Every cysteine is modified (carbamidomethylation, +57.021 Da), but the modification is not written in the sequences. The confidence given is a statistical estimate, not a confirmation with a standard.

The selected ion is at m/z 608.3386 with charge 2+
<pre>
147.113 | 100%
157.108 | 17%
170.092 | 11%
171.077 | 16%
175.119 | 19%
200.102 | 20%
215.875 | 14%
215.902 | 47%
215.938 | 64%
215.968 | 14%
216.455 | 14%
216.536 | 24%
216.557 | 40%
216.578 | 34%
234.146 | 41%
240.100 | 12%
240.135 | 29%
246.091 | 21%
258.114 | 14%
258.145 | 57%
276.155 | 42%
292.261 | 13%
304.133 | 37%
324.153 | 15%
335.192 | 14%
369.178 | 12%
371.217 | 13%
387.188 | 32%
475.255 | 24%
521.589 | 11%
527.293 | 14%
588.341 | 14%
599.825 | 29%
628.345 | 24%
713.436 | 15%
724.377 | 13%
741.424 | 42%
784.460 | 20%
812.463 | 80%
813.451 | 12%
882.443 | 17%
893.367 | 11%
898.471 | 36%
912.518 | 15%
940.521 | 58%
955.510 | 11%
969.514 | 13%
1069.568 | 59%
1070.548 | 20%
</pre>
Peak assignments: y1 147.113; internal AQ 200.102; y2-H2O 258.145; y2 276.155; b6(2+) 371.217; y3-NH3 387.188; y4 475.255; b4 527.293; y5 588.341; precursor-NH3(2+) 599.825; b5 628.345; a6 713.436; b6 741.424; b7 812.463; b8 940.521; b9 1069.568
Candidates:
1. RQLETLAQEK (99%)
Elemental formula: C51H90N16O18
Calculated monoisotopic mass: 1214.6619 Da
Mass error: +0.6 ppm
Bond coverage: 6 of 9
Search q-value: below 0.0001
Neutral mass: 1214.663 Da
Stretches of unproven order: R1-E4

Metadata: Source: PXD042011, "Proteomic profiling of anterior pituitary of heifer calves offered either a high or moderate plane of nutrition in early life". organism=Bos taurus. Sample conditions: material: anterior pituitary; time: 21 weeks of age. Proteins were cut into peptides with trypsin. Instrument = Q Exactive HF; fragmentation = HCD.